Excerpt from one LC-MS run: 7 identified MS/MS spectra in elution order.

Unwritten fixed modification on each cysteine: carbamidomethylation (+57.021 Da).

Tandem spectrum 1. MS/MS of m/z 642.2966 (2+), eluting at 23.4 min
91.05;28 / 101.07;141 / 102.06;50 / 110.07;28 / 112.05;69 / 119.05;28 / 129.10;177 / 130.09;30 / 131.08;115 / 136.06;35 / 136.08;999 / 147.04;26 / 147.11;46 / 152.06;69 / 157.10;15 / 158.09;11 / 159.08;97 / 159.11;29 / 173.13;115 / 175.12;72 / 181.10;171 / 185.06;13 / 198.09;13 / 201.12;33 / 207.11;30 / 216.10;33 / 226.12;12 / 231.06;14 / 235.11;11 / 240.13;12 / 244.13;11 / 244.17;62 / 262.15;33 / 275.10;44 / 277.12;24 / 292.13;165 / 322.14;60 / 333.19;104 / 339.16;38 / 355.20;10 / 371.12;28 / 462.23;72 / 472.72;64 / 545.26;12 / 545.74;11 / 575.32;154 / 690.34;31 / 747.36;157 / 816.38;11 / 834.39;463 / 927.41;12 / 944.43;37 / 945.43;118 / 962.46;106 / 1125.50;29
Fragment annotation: {"y(1)": 175.12, "y(2)": 262.15, "y(3)": 333.19, "y(4)": 462.23, "y(5)": 575.32, "y(6)": 690.34, "y(7)": 747.36, "y(8)": 834.39, "y(9)": 962.46, "y(10)": 1125.50, "b(2)": 159.08, "b(3)": 322.14, "y(1)-NH3": 158.09, "y(8)-H2O": 816.38, "y(9)-H2O": 944.43, "y(9)-NH3": 945.43, "y(9)-H2O²⁺": 472.72, "a(2)": 131.08, "int(QS-H2O)": 198.09, "int(AY-CO)": 207.11, "int(QS)": 216.10, "int(AY)": 235.11, "int(YQ)": 292.13, "imm. Q": 101.07, "imm. E": 102.06, "imm. Y": 136.08}
What it could be:
1) SAYQSGDIEASR [confident, 99%]
Calculated mass: 1282.5790 Da
Protein: Vacuolar iron transporter 1.1 (PANT1444_LOCUS15233, A0A7S0F192)
Species: Phaeocystis antarctica

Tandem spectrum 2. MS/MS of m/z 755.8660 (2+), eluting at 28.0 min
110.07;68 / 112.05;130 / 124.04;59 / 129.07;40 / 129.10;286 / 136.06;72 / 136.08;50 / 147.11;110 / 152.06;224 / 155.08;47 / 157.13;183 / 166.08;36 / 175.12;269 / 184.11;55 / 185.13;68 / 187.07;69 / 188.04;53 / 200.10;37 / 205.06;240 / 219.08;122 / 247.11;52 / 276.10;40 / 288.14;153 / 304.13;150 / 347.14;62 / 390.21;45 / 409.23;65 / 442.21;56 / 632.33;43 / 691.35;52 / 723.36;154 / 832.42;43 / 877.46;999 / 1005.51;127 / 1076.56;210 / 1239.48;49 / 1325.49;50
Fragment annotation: {"y(1)": 175.12, "y(3)": 409.23, "y(8)": 877.46, "y(9)": 1005.51, "y(10)": 1076.56, "b(2)": 205.06, "b(3)": 304.13, "b(5)-CH4SO": 442.21, "int(PG)": 155.08, "int(AQ)": 200.10, "int(M[+15.9949]V)": 247.11, "imm. H": 110.07}
What it could be:
1) GM[+15.9949]VMAQPGSINPHR [fairly confident, 95%]
Calculated mass: 1509.7181 Da
Protein: Elongation factor Tu (tufA, G9FI86)
Species: Phaeocystis antarctica

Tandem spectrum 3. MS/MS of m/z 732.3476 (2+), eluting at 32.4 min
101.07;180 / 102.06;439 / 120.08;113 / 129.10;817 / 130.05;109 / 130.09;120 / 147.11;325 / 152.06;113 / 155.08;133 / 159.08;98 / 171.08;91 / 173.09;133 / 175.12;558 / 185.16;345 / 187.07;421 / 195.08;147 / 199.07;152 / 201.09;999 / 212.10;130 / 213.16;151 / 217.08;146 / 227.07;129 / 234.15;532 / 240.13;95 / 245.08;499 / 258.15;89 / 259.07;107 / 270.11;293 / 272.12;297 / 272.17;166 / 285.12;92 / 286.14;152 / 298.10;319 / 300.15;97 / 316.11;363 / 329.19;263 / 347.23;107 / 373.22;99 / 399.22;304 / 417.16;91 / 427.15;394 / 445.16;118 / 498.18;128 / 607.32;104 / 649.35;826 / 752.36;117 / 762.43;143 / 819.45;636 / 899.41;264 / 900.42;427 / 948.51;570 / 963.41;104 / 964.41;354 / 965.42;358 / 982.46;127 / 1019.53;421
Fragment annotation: {"y(1)": 147.11, "y(2)": 234.15, "y(3)": 347.23, "y(7)": 649.35, "y(8)": 762.43, "y(9)": 819.45, "y(10)": 948.51, "y(11)": 1019.53, "b(2)": 245.08, "b(3)": 316.11, "b(4)": 445.16, "y(1)-H2O": 129.10, "y(1)-NH3": 130.09, "b(2)-H2O": 227.07, "b(3)-H2O": 298.10, "b(4)-H2O": 427.15, "b(5)-H2O": 498.18, "a(1)": 102.06, "a(2)": 217.08, "a(4)": 417.16, "int(SA)": 159.08, "int(AE-CO)": 173.09, "int(DA)": 187.07, "int(AE)": 201.09, "int(LGS-H2O)": 240.13, "int(LGS)": 258.15, "int(AEA)": 272.12, "int(EGL)": 300.15}
What it could be:
1) EDAEAEGLGSSAISK [confident, 99%]
Calculated mass: 1462.6787 Da
Protein: Uncharacterized protein (PANT1444_LOCUS17934, A0A7S0HY53)
Species: Phaeocystis antarctica

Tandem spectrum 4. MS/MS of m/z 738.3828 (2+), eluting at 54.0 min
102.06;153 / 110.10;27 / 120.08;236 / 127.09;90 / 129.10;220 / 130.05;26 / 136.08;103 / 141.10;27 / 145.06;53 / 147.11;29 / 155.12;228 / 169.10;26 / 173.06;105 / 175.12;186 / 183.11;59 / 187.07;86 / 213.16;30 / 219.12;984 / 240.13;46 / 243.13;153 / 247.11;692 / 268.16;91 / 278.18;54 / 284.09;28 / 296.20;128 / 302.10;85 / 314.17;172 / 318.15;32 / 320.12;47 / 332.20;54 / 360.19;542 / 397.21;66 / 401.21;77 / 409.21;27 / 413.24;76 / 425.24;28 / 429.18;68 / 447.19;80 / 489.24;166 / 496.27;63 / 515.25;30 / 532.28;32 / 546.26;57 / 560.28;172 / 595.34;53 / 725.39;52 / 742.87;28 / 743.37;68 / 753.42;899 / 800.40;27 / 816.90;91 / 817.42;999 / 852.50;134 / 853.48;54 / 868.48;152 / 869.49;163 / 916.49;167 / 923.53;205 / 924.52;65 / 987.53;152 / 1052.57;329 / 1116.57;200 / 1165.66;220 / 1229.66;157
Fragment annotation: {"y(1)": 175.12, "y(7)": 817.42, "y(7)²⁺": 409.21, "y(8)": 916.49, "y(9)": 987.53, "y(10)": 1116.57, "y(11)": 1229.66, "b(2)": 247.11, "b(3)": 360.19, "b(4)": 489.24, "b(5)": 560.28, "y(7)-CH4SO": 753.42, "y(7)-NH3": 800.40, "y(8)-CH4SO": 852.50, "y(9)-CH4SO": 923.53, "y(10)-CH4SO": 1052.57, "y(11)-CH4SO": 1165.66, "b(2)-CH4SO": 183.11, "b(3)-CH4SO": 296.20, "b(4)-CH4SO": 425.24, "b(5)-CH4SO": 496.27, "b(6)-CH4SO": 595.34, "a(2)": 219.12, "a(3)": 332.20, "a(5)": 532.28, "int(PA-CO)": 141.10, "int(PA)": 169.10, "int(VI)": 213.16, "int(IE)": 243.13, "int(AVP)": 268.16, "int(IEA)": 314.17, "int(EAVP)": 397.21, "int(VIEA)": 413.24, "int(AVEM[+15.9949])": 447.19, "imm. E": 102.06}
What it could be:
1) M[+15.9949]VIEAVPAVEM[+15.9949]VR [confident, 99%]
Calculated mass: 1474.7524 Da
Protein: glutamate-1-semialdehyde 2,1-aminomutase (PANT1444_LOCUS16460, A0A7S0F5C6)
Species: Phaeocystis antarctica

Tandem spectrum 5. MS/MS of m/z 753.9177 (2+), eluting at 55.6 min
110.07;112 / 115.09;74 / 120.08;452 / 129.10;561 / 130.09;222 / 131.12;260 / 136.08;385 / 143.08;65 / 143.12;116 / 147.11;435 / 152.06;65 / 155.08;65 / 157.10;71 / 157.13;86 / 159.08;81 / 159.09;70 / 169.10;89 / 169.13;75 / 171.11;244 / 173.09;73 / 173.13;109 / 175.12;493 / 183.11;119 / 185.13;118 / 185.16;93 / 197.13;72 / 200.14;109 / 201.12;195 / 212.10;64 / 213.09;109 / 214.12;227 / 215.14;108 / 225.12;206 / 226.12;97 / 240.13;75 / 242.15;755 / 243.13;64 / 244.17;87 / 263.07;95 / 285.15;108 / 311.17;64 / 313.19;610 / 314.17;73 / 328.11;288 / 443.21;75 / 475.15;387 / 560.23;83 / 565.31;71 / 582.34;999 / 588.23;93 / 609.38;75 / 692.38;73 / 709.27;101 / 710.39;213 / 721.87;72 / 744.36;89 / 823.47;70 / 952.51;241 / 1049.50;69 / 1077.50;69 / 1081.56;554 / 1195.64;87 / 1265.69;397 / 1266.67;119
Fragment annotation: {"y(1)": 175.12, "y(5)": 582.34, "y(6)": 710.39, "y(7)": 823.47, "y(8)": 952.51, "y(9)": 1081.56, "y(11)": 1265.69, "b(2)": 242.15, "b(3)": 313.19, "y(5)-NH3": 565.31, "b(2)-NH3": 225.12, "int(PVN)": 311.17, "int(AIE)": 314.17, "int(AIEE)": 443.21}
What it could be:
1) LQAIEEIQPPVNR [confident, 99%]
Calculated mass: 1505.8202 Da
Protein: TauD/TfdA-like domain-containing protein (PANT1444_LOCUS11470, A0A7S0ER57)
Species: Phaeocystis antarctica

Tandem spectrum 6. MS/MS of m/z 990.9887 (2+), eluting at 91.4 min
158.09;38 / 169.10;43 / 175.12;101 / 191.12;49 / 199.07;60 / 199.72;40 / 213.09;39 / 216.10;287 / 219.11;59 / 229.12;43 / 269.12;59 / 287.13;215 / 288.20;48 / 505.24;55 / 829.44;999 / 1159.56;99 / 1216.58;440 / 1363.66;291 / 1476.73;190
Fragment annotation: {"y(1)": 175.12, "y(2)": 288.20, "y(7)": 829.44, "y(11)": 1159.56, "y(12)": 1216.58, "y(13)": 1363.66, "y(14)": 1476.73, "b(2)": 216.10, "b(3)": 287.13, "b(5)": 505.24, "y(1)-NH3": 158.09, "b(2)-NH3": 199.07, "b(3)-H2O": 269.12, "int(AF-CO)": 191.12, "int(DP)": 213.09, "int(AF)": 219.11, "int(VE)": 229.12}
What it could be:
1) NTAFALFGGSADPSVEELR [confident, 99%]
Calculated mass: 1979.9589 Da
Protein: ABC1 atypical kinase-like domain-containing protein (PANT1444_LOCUS449, A0A7S0DVU3)
Species: Phaeocystis antarctica

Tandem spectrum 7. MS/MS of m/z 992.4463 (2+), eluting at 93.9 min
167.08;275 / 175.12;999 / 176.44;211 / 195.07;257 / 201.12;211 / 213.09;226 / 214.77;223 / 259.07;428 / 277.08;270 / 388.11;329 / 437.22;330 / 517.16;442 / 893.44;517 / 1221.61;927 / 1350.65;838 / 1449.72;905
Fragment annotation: {"y(1)": 175.12, "y(3)": 437.22, "y(7)": 893.44, "y(10)": 1221.61, "y(11)": 1350.65, "y(12)": 1449.72, "b(2)": 277.08, "b(2)-CH4SO": 213.09, "b(2)-H2O": 259.07, "b(3)-H2O": 388.11, "b(4)-H2O": 517.16}
What it could be:
1) EM[+15.9949]EEVESQIEEVVFDR [fairly confident, 90%]
Calculated mass: 1982.8779 Da
Protein: mitochondrial processing peptidase (PANT1444_LOCUS12372, A0A7S0ERV0)
Species: Phaeocystis antarctica

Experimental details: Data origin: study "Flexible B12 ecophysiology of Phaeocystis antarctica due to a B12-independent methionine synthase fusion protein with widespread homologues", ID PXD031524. The origin of the sample is Phaeocystis antarctica. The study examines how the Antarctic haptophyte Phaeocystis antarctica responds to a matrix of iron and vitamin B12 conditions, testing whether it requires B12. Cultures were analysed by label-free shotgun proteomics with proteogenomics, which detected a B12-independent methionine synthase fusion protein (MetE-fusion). Protease for the digest: trypsin. The instrument in this experiment was Q Exactive.